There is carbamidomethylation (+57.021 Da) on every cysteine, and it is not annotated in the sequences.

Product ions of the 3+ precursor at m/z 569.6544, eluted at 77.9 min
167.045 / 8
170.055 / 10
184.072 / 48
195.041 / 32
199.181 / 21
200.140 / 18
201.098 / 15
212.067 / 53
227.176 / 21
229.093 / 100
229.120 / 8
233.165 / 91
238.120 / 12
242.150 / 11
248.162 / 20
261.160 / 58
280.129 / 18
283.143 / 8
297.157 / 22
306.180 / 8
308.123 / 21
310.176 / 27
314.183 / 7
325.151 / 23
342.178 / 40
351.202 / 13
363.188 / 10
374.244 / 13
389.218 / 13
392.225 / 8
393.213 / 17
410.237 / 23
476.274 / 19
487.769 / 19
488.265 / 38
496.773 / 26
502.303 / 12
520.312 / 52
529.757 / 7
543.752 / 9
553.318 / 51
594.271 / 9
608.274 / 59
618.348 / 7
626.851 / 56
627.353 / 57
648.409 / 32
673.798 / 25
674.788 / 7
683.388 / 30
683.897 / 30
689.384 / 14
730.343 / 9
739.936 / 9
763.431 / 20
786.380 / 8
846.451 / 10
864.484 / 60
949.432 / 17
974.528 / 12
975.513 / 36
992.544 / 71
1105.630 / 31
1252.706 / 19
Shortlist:
* NNLIFIQTDKPLYK (very strong, 99%)
PTMs: none
Formula: C80H127N19O22
Calculated mass: 1705.9403 Da
Precursor mass error: +0.6 ppm
Explained intensity: 68%
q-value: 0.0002
Protein match: TEP1-F (RvY_13322, A0A1D1VMF5)
Protein's organism: Ramazzottius varieornatus
Fragment matches:
internal-LI-CO: 199.181
a2: 201.098
b2-NH3: 212.067
internal-LI: 227.176
b2: 229.093
internal-IF-CO: 233.165
internal-IQ: 242.150
internal-IF: 261.160
y2: 310.176
a3: 314.183
b3-NH3: 325.151
b3: 342.178
internal-LIF: 374.244
internal-FIQ: 389.218
y8-H2O²⁺: 487.769
y8-NH3²⁺: 488.265
y8²⁺: 496.773
y4-H2O: 502.303
y4: 520.312
y9²⁺: 553.318
y10²⁺: 626.851
y10²⁺ iso1: 627.353
y5: 648.409
y11²⁺: 683.388
y12²⁺: 739.936
y6: 763.431
y7: 864.484
y8-H2O: 974.528
y8-NH3: 975.513
y8: 992.544
y9: 1105.630
y10: 1252.706
Further peaks fit a co-eluting peptide: TREGNDLYHEMIEGGVIDTK/4 at m/z 570.03, with y2 248.162, y3 363.188, y4 476.274, y7 689.384, b7 786.380, b8 949.432

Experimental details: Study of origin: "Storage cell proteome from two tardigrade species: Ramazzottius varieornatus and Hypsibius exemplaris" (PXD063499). The study's record names Ramazzottius varieornatus and Hypsibius exemplaris. The sample: material: storage cells; treatment: starved 48 h. The proteins had been digested by trypsin. Acquired on Orbitrap Exploris 480 with HCD.